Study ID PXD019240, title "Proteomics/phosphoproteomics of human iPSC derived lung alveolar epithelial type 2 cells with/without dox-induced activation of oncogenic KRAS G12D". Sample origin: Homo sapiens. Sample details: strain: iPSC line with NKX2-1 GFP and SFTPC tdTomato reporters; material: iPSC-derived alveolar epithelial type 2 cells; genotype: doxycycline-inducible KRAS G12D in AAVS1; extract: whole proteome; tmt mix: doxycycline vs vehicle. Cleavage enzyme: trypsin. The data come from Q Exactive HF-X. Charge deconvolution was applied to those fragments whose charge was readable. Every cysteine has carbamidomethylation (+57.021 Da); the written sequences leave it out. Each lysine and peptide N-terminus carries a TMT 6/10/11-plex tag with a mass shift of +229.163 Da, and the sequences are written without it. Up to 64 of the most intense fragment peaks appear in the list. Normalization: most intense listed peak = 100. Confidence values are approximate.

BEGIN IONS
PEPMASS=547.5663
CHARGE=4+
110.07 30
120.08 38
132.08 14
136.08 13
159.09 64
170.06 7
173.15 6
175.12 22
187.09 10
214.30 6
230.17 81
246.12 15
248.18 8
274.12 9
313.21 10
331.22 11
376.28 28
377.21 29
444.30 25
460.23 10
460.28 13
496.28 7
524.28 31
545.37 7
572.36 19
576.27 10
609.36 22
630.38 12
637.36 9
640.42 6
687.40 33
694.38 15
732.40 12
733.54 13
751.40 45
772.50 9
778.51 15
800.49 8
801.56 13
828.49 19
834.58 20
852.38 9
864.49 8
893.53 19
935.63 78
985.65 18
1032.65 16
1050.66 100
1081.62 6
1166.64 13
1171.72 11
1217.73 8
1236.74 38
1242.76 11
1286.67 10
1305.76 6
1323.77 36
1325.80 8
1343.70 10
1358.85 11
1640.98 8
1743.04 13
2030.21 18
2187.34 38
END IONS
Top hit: M[+15.9949]FIGGLSWDTTKK
Reliability: high
Modified residues: oxidation on M1
Calculated mass: 2186.2378 Da
Cleavages seen: 12 of 12
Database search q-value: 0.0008
Source protein: Heterogeneous nuclear ribonucleoprotein D0 (HNRNPD, Q14103)
Protein's organism: Homo sapiens
Precursor neutral mass: 2186.236 Da
Peaks accounted for: {"1050.66": "y5", "230.17": "whole tag", "935.63": "y4", "159.09": "imm. W", "751.40": "b5", "1236.74": "y6", "120.08": "imm. F", "1323.77": "y7", "687.40": "b5-CH4SO", "524.28": "b2", "377.21": "b1", "376.28": "y1", "609.36": "a3", "834.58": "y3", "1032.65": "y5-H2O", "694.38": "b4", "246.12": "internal-SW-CO", "733.54": "y2", "460.28": "b2-CH4SO", "630.38": "b4-CH4SO", "637.36": "b3", "274.12": "internal-SW", "800.49": "b6-CH4SO", "864.49": "b6", "496.28": "a2", "1305.76": "y7-H2O"}